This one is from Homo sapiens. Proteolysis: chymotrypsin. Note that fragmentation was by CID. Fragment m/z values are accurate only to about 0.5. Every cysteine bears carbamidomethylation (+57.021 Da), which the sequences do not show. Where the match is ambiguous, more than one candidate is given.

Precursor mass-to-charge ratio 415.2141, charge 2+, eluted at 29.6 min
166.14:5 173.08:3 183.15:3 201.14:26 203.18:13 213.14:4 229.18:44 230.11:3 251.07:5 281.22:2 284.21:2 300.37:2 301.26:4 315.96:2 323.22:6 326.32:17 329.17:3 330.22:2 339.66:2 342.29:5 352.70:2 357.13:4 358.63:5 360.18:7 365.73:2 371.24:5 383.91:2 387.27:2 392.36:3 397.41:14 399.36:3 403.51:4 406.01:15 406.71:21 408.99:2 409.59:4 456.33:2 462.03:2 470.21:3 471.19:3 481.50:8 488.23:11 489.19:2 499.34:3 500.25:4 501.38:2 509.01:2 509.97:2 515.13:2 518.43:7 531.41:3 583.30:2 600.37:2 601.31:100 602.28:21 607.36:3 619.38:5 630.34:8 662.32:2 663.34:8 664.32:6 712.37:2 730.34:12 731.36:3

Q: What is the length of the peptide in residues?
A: Length: 7 residues.

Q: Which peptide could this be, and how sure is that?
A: VEIQHGF (prob. 99%)

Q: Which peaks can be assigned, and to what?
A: 166.14: y1, 201.14: a2, 229.18: b2, 342.29: b3, 360.18: y3, 406.01: precursor-H2O²⁺, 471.19: y4-NH3, 488.23: y4, 489.19: y4 13C, 601.31: y5, 602.28: y5 13C, 607.36: b5, 712.37: y6-H2O, 730.34: y6, 731.36: y6 13C

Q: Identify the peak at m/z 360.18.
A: m/z 360.18: y3, the last 3 residues (HGF), charge 1+.

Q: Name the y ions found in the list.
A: y1, y3, y4, y5 and y6.

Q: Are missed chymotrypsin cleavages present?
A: None were missed.